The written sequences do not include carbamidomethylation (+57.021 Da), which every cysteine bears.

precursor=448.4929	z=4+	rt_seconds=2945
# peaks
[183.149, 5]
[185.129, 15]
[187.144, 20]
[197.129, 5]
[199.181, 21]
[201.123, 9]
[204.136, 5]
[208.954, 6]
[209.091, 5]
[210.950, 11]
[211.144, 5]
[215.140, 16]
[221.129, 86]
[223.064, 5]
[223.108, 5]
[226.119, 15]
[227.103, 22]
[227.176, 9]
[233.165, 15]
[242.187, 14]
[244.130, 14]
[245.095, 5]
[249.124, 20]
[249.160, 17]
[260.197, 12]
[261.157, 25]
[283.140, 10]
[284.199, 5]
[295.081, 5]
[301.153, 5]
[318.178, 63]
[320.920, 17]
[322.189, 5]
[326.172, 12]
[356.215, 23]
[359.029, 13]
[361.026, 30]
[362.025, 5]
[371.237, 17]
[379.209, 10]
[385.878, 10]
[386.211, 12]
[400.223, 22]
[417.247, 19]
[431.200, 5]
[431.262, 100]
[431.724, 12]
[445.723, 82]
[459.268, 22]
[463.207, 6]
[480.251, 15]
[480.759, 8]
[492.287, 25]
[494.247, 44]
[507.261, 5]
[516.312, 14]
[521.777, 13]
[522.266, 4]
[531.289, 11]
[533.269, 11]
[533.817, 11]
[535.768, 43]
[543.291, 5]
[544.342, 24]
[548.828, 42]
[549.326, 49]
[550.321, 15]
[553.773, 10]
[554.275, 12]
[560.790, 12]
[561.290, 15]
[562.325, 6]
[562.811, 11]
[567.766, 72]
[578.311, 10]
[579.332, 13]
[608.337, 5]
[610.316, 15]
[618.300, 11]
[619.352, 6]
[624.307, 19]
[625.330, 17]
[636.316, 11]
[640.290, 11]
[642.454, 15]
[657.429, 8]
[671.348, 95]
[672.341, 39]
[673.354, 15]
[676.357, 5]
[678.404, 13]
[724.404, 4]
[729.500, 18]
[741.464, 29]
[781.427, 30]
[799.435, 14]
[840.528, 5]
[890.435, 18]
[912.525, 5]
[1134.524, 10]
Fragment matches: y2 +NK (261.16), y3 +G (318.18), y4 +I (431.26), y5 +L (544.34), y6 +I (657.43), b7 (890.44), b7^2 (445.72), b8^2 +P (494.25), b9 +M(+15.99) (1134.52), b9^2 (567.77), b10^2 +I (624.31), y2-17 (244.13), y3-17 (301.15), b2-17 (211.14), b3-17 (326.17), b11-17^2 (672.34), internal LIG (284.20)
Top candidate: VKDRDEFPM(+15.99)ILIGNK
Confidence: 99%
Close rivals: none
Mods: oxidation on M9 | Molecular formula: C79H131N21O24S | Monoisotopic mass: 1789.9397 Da | Mass error: +1.6 ppm | Share of listed intensity explained: 30% | Backbone bonds with an ion: 7 of 14 | Organism: Homo sapiens | Stretches of unproven order: V1-F7, N14-K15

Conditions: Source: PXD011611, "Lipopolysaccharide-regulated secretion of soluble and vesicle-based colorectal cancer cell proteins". Sample organism: Homo sapiens. Conditioned medium collected after 18 h ± LPS, concentrated, ultracentrifuged into EV pellet and soluble fraction; SDS-PAGE, lanes cut in 3 slices, in-gel trypsin digestion; nanoLC C18 60 min gradient, Q Exactive top-10 HCD DDA. Sample conditions: health: colorectal cancer. Enzyme used for proteolysis: trypsin. Instrument = Q Exactive; fragmentation = HCD.